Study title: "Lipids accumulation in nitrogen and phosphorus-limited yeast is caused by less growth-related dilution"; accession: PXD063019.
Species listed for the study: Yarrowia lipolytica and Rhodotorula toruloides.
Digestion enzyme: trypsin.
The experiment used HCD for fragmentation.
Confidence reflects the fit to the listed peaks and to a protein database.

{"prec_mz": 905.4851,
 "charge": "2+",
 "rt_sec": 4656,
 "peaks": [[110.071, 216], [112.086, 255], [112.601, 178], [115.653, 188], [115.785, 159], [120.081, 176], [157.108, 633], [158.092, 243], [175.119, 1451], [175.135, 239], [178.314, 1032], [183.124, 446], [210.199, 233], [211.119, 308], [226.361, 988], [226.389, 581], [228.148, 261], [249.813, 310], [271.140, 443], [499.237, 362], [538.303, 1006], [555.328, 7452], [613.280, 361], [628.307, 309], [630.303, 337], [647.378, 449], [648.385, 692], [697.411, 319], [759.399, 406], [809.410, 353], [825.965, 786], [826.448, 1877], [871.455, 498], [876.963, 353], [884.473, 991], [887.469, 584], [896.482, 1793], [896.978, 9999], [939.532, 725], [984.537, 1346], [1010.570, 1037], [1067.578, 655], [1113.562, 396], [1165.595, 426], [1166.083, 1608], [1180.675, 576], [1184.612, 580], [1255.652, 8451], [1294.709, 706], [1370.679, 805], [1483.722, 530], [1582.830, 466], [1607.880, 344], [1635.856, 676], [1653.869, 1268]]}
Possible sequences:
* RAVLDAAEIAGLNC(+125.05)LR (confident, 99%)
Modifications: N-ethylmaleimide on C14; Chemical formula: C77H132N24O24S; Precursor mass error: -0.6 ppm; Backbone bonds with an ion: 13 of 15; Observed mass: 1808.956 Da
Labelled peaks: 112.086 [imm R-NH3], 157.108 [y1-H2O], 158.092 [y1-NH3], 175.119 [y1], 211.119 [b2-NH3], 228.148 [b2], 499.237 [y3-NH3], 538.303 [b5-NH3], 555.328 [b5], 613.280 [y4-NH3], 630.303 [y4], 697.411 [b7], 809.410 [b8-NH3], 826.448 [b8], 871.455 [y7], 896.482 [precursor-H2O 2+], 896.978 [precursor-NH3 2+], 939.532 [b9], 984.537 [y8], 1010.570 [b10], 1067.578 [b11], 1113.562 [y9], 1180.675 [b12], 1184.612 [y10], 1255.652 [y11], 1294.709 [b13], 1370.679 [y12], 1582.830 [y14], 1635.856 [b15], 1653.869 [y15]